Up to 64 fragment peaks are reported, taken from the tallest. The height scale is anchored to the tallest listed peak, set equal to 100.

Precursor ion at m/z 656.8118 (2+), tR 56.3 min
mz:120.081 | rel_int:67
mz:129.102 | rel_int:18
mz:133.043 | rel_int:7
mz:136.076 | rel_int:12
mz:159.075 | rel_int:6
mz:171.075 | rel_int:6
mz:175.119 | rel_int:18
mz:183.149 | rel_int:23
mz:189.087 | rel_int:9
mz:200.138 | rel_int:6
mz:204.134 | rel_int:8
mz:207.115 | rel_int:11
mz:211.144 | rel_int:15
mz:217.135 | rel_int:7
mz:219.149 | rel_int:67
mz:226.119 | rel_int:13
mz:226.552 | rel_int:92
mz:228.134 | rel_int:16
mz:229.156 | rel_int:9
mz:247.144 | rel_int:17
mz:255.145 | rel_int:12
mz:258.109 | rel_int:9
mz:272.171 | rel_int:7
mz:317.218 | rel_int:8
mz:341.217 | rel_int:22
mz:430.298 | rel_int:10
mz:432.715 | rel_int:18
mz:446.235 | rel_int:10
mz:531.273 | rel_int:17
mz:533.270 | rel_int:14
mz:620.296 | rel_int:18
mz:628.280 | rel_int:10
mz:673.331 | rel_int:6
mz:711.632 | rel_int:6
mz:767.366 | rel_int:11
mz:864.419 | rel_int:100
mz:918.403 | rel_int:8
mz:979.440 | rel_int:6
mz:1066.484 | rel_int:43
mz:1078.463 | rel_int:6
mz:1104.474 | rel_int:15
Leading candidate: FVSDPFSSPSSR
Certainty: confident, 99%
Lower-ranked matches: none
PTMs: none
Calculated monoisotopic mass: 1311.6095 Da
Error: -0.4 ppm
Cleavages seen: 8 of 11
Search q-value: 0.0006
Organism: Fervidobacterium changbaicum
Precursor neutral mass: 1311.609 Da
Order not fixed by the main ion series: F1-V2, P9-S11
Fragment assignments:
mz,ion
120.081,immonium F
175.119,y1
219.149,a2
247.144,b2
432.715,y8 2+
446.235,y4
533.270,y5
620.296,y6
767.366,y7
864.419,y8
979.440,y9
1066.484,y10

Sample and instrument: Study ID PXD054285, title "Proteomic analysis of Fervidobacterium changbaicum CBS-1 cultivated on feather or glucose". organism=Fervidobacterium changbaicum. Recorded for this sample: strain: CBS-1; genome: CP026721. Protein cleavage by trypsin. These spectra were measured on Orbitrap Exploris 480.